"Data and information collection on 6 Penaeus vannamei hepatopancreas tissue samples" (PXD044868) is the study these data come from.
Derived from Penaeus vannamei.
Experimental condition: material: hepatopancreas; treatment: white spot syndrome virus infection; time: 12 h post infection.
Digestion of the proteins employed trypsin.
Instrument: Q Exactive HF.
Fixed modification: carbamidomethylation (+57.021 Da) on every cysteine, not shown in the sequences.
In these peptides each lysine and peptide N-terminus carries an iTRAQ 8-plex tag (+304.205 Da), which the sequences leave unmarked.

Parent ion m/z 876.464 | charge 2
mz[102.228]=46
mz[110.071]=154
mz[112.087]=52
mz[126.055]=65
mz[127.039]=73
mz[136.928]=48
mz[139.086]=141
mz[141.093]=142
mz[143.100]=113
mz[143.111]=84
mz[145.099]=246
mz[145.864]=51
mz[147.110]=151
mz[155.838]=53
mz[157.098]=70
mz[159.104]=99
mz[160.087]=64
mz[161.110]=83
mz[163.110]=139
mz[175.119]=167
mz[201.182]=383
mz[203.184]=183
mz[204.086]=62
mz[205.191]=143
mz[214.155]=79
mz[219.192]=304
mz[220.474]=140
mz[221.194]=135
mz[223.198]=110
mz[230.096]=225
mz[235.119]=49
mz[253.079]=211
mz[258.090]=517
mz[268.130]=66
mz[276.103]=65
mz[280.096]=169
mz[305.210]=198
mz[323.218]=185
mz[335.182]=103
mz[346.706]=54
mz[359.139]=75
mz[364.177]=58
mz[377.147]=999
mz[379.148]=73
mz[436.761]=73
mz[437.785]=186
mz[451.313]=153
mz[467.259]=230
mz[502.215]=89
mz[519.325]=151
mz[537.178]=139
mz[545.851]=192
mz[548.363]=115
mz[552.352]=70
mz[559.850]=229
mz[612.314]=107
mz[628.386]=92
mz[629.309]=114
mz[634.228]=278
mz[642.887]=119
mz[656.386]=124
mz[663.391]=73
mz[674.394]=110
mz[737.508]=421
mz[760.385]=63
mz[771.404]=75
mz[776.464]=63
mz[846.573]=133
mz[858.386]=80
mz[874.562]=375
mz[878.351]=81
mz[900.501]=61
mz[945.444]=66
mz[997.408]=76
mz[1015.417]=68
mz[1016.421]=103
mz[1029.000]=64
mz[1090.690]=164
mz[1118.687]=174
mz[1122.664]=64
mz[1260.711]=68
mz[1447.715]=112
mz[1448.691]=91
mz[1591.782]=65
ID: KHPFPCPCT (prob. 0.99)
Bond coverage: 6 of 8
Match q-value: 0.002
Source protein: NADPH--cytochrome P450 reductase (C7M84_005903, A0A3R7MG60)
Organism: Penaeus vannamei
Residues the ladder does not order: P3-F4, C8-T9
Peaks accounted for: 377.147 [y3], 737.508 [b1], 874.562 [b2], 634.228 [y5], 559.850 [b4++], 305.210 [intact tag], 1118.687 [b4], 280.096 [y2], 1090.690 [a4], 110.071 [immonium H], 537.178 [y4], 846.573 [a2], 878.351 [y7], 997.408 [y8-H2O], 359.139 [y3-H2O], 1015.417 [y8]